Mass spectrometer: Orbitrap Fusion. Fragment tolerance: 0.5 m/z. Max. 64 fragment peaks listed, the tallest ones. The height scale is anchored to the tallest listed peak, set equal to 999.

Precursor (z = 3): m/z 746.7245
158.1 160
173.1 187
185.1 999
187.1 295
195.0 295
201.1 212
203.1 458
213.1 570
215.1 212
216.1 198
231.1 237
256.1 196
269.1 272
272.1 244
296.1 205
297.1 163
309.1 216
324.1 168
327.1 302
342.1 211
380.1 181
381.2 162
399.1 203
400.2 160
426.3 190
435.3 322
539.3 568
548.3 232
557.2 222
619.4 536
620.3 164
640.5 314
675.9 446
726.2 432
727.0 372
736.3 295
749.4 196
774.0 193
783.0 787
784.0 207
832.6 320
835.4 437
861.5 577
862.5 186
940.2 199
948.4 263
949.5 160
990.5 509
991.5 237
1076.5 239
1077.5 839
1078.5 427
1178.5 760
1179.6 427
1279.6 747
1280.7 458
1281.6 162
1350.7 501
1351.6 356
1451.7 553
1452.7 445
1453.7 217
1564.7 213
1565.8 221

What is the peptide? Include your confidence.
  ETEGGTVLTATTSELEAINK[Label:13C(6)15N(2)]R[Label:13C(6)15N(4)] [secure, 99%]

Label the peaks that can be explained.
{"185.1": "y1", "203.1": "a2", "213.1": "b2-H2O", "231.1": "b2", "342.1": "b3-H2O", "399.1": "b4-H2O", "435.3": "y3", "539.3": "y9++", "548.3": "y4", "557.2": "b6-H2O", "619.4": "y5", "620.3": "y5 isotope", "640.5": "y11++", "675.9": "y12++", "726.2": "y13++", "774.0": "y14-H2O++", "783.0": "y14++", "832.6": "y15++", "861.5": "y7", "862.5": "y7 isotope", "940.2": "y18++", "990.5": "y8", "991.5": "y8 isotope", "1077.5": "y9", "1078.5": "y9 isotope", "1178.5": "y10", "1179.6": "y10 isotope", "1279.6": "y11", "1280.7": "y11 isotope", "1350.7": "y12", "1351.6": "y12 isotope", "1451.7": "y13", "1452.7": "y13 isotope", "1564.7": "y14", "1565.8": "y14 isotope"}

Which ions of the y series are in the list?
y1, y3, y4, y5, y7, y8, y9, y10, y11, y12, y13, y14, y15 and y18.